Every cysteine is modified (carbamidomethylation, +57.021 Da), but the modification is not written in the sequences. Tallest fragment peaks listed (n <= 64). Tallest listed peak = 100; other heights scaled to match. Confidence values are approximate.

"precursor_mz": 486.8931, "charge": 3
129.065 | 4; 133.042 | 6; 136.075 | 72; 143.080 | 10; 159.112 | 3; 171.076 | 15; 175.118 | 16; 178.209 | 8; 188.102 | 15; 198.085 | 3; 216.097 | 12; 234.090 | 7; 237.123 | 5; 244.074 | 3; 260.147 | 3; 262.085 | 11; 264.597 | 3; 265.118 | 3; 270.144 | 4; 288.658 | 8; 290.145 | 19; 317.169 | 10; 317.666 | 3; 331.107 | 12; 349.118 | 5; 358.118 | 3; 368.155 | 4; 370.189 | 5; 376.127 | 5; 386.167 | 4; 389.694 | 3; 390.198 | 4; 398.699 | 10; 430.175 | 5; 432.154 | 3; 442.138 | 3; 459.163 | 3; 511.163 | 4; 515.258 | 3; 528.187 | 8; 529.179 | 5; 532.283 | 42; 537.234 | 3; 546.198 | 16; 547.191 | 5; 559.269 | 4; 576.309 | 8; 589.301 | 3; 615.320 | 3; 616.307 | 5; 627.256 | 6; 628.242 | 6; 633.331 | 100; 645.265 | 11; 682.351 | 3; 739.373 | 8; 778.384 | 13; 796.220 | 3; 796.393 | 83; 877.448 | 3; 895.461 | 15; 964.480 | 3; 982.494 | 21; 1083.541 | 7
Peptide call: NTCTSVYTK[GG]DR
Match confidence: secure
Alternatives: none close
Modifications: a diglycine remnant of ubiquitin on K9
Molecular formula: C58H95N19O23S
Mass error: +0.4 ppm
Matched intensity: 78%
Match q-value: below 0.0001
Source protein: DNA-dependent protein kinase catalytic subunit (PRKDC, P78527)
Residues: 109-119
Measured neutral mass: 1457.657 Da
Peaks accounted for:
129.065 | 4 [?]; 133.042 | 6 [Imm-C(cam)]; 136.075 | 72 [Imm-Y]; 143.080 | 10 [?]; 159.112 | 3 [?]; 171.076 | 15 [?]; 175.118 | 16 [y1]; 178.209 | 8 [?]; 188.102 | 15 [a2]; 198.085 | 3 [b2-H2O]; 216.097 | 12 [b2]; 234.090 | 7 [internal-TC-CO]; 237.123 | 5 [internal-YT-CO]; 244.074 | 3 [internal-TC-H2O]; 260.147 | 3 [?]; 262.085 | 11 [internal-TC]; 264.597 | 3 [?]; 265.118 | 3 [internal-YT]; 270.144 | 4 [?]; 288.658 | 8 [?]; 290.145 | 19 [y2]; 317.169 | 10 [y4++]; 317.666 | 3 [?]; 331.107 | 12 [internal-CTS-H2O]; 349.118 | 5 [internal-CTS]; 358.118 | 3 [b3-H2O]; 368.155 | 4 [?]; 370.189 | 5 [?]; 376.127 | 5 [b3]; 386.167 | 4 [?]; 389.694 | 3 [y5-H2O++]; 390.198 | 4 [?]; 398.699 | 10 [y5++]; 430.175 | 5 [?]; 432.154 | 3 [?]; 442.138 | 3 [?]; 459.163 | 3 [b4-H2O]; 511.163 | 4 [?]; 515.258 | 3 [y3-NH3]; 528.187 | 8 [?]; 529.179 | 5 [?]; 532.283 | 42 [y3]; 537.234 | 3 [?]; 546.198 | 16 [b5-H2O]; 547.191 | 5 [?]; 559.269 | 4 [?]; 576.309 | 8 [?]; 589.301 | 3 [?]; 615.320 | 3 [y4-H2O]; 616.307 | 5 [y4-NH3]; 627.256 | 6 [?]; 628.242 | 6 [?]; 633.331 | 100 [y4]; 645.265 | 11 [b6-H2O]; 682.351 | 3 [?]; 739.373 | 8 [?]; 778.384 | 13 [y5-H2O]; 796.220 | 3 [?]; 796.393 | 83 [y5]; 877.448 | 3 [y6-H2O]; 895.461 | 15 [y6]; 964.480 | 3 [y7-H2O]; 982.494 | 21 [y7]; 1083.541 | 7 [y8]

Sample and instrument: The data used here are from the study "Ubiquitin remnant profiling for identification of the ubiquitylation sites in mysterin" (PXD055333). The sample was prepared from Homo sapiens. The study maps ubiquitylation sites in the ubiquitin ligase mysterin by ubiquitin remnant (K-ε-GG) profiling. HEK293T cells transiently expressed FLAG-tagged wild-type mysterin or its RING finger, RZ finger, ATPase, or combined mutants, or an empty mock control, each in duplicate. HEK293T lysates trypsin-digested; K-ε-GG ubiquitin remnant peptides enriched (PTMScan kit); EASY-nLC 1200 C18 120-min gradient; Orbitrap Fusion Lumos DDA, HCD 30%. Experimental condition: strain: HEK293T; material: cells; genotype: mysterin RING finger mutant (H4014N) overexpression; extract: K-ε-GG ubiquitin remnant peptide enrichment. Proteolysis was carried out with trypsin. Instrument and fragmentation method: Orbitrap Fusion Lumos, HCD.